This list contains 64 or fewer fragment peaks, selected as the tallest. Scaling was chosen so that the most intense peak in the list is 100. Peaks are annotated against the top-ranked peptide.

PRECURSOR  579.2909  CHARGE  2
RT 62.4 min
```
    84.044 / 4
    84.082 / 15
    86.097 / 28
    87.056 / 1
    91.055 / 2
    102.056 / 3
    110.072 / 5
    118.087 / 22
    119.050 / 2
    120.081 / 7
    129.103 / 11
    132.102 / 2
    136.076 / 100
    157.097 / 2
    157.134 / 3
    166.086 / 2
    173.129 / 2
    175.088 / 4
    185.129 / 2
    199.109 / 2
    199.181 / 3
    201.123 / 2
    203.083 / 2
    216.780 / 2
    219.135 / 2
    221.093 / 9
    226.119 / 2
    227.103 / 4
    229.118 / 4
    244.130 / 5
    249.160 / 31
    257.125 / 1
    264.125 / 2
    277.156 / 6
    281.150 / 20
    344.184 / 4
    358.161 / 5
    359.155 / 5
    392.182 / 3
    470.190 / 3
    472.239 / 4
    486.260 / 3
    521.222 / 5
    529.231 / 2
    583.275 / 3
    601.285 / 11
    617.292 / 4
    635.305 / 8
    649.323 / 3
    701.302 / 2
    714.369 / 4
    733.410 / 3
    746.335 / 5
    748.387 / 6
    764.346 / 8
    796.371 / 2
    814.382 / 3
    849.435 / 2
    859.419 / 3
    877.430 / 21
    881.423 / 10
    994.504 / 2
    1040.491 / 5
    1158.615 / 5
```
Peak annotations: y1+ at 118.09, y2+ at 281.15, y7+ at 881.42, y8+ at 994.50, b2+ at 277.16, b3+ at 392.18, b5+ at 635.31, b6+ at 748.39, b7+ at 877.43, b8+ at 1040.49, b5-H2O+ at 617.29, b7-H2O+ at 859.42, a2+ at 249.16, a7+ at 849.44, ID-CO internal at 201.12, ID internal at 229.12, DK internal at 244.13, DLE internal at 358.16, DKD internal at 359.16, IDKD internal at 472.24, KDLE internal at 486.26, DLEY internal at 521.22, Imm-E-H2O at 84.04, Imm-K-NH3 at 84.08, Imm-L/I at 86.10, Imm-E at 102.06, Imm-Y at 136.08
Assignment: YIDKDLEYV, 0.99
Modified residues: none
Molecular formula: C54H80N10O18
Theoretical neutral mass: 1156.5652 Da
Precursor error: +1.8 ppm
Bonds covered: 7 of 8
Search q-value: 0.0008
Source protein: Ribonuclease 3 (DROSHA, Q9NRR4)
Organism: Homo sapiens
Order not fixed by the main ion series: K4-D5

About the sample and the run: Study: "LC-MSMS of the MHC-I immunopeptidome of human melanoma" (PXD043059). The biological source of the sample is Homo sapiens. Tissue or cell lysis in CHAPS buffer, MHC I immunoprecipitation with W6/32 antibody beads, acid elution, C18 stage-tip peptide isolation; nanoLC-MS/MS on Orbitrap (Q Exactive HF / HF-X), positive mode, data-dependent acquisition. Sample details: extract: MHC class I immunoprecipitated peptides. Proteolytic digestion was not part of the sample preparation.